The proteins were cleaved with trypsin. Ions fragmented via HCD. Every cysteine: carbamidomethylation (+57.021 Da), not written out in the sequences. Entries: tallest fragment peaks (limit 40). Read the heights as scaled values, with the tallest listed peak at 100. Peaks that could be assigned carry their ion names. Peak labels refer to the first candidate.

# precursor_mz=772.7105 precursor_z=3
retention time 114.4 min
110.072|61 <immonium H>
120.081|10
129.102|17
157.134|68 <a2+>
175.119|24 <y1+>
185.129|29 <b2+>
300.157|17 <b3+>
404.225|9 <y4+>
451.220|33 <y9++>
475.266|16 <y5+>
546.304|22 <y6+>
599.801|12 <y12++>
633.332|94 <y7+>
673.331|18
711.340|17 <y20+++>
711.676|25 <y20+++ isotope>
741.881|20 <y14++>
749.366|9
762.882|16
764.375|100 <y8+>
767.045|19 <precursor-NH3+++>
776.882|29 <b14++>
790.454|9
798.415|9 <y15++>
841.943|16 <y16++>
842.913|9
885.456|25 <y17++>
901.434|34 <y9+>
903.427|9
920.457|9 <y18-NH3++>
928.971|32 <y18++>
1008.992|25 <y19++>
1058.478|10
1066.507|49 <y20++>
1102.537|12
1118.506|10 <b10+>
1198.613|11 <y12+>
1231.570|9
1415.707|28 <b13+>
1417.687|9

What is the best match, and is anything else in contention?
{"ALDCSSSIRQPSLHMSAAAASR": "99%"}